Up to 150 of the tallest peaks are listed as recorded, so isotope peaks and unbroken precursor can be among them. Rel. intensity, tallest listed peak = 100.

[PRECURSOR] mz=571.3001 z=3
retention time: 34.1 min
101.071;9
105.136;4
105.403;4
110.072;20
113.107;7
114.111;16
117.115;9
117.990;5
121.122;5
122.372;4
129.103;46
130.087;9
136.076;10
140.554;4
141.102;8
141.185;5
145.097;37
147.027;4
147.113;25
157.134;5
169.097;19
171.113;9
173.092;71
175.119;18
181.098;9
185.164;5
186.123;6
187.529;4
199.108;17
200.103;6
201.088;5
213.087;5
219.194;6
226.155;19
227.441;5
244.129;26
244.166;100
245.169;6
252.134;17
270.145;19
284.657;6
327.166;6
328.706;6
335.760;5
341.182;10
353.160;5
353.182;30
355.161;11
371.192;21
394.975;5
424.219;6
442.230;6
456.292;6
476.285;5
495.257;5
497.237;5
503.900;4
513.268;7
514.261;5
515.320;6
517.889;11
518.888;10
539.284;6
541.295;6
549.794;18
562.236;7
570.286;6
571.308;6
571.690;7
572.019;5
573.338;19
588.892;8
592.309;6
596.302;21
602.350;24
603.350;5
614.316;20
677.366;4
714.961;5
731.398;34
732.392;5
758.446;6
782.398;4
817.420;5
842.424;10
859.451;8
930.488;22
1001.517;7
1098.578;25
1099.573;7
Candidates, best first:
1. TAAPTATPAAQESGTIPK 0.99
Theoretical neutral mass: 1710.8788 Da
Mass error: -0.2 ppm
Cleavages seen: 14 of 17
Protein's organism: Homo sapiens
Measured neutral mass: 1710.878 Da
Labelled peaks: 101.071 immonium Q | 129.103 y1-H2O | 130.087 y1-NH3 | 141.102 internal AP-CO | 145.097 a2 | 147.113 y1 | 169.097 internal AP | 171.113 internal PT-CO | 173.092 b2 | 181.098 internal PT-H2O | 199.108 internal PT | 200.103 internal AQ | 226.155 y2-H2O | 244.129 b3 | 244.166 y2 | 245.169 y2 isotope | 252.134 internal APT-H2O | 270.145 internal APT | 341.182 b4 | 371.192 internal PTAT | 424.219 b5-H2O | 442.230 b5 | 495.257 b6-H2O | 497.237 internal PAAQE | 513.268 b6 | 515.320 y5 | 539.284 internal PTATPA | 549.794 y11++ | 596.302 b7-H2O | 602.350 y6 | 603.350 y6 isotope | 614.316 b7 | 731.398 y7 | 782.398 b9 | 842.424 y8-NH3 | 859.451 y8 | 930.488 y9 | 1001.517 y10 | 1098.578 y11 | 1099.573 y11 isotope

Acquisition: The sample comes from Homo sapiens. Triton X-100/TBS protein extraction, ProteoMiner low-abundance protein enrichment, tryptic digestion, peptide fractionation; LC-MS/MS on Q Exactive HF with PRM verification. Recorded for this sample: material: kidney tissue; method: LC-MS/MS, Q Exactive HF. Fragmentation was carried out by HCD.